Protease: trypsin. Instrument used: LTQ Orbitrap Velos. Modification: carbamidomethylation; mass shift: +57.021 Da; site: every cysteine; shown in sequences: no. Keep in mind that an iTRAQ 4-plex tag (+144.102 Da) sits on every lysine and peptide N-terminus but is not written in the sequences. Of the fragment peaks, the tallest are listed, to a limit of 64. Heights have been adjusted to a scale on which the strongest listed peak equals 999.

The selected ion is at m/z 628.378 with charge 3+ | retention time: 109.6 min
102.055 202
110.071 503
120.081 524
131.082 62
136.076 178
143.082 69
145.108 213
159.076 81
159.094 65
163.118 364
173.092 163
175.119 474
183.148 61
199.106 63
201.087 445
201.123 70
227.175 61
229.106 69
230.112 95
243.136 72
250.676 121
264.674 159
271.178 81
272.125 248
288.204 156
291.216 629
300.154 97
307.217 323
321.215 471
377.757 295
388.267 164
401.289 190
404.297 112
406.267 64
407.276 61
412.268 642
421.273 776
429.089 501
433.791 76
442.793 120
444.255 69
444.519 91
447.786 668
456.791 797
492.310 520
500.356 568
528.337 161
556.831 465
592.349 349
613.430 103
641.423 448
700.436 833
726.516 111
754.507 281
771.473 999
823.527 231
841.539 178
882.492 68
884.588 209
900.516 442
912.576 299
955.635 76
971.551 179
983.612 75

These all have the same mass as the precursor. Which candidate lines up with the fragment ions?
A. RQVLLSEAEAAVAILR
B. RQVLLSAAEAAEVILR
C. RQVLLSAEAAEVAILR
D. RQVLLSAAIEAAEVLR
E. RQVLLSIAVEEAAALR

B

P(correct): 99%
Annotation: y1 at 175.119, y2 at 288.204, y3 at 401.289, y4 at 500.356, y6 at 700.436, y7 at 771.473, y8 at 900.516, y9 at 971.551, b3 at 528.337, b3++ at 264.674, b4 at 641.423, b4++ at 321.215, b5 at 754.507, b5++ at 377.757, b6 at 841.539, b6++ at 421.273, b7 at 912.576, b7++ at 456.791, b8 at 983.612, b8++ at 492.310, b9++ at 556.831, b10++ at 592.349, y2-NH3 at 271.178, b6-H2O at 823.527, b6-H2O++ at 412.268, b7-H2O++ at 447.786, a4 at 613.430, a5 at 726.516, int. SA-CO at 131.082, int. AA at 143.082, int. SA at 159.076, int. AE-CO at 173.092, int. AE at 201.087, int. LS at 201.123, int. LL at 227.175, int. SAA at 230.112, int. AAE at 272.125, int. AEV at 300.154, immonium E at 102.055, cleaved tag at 145.108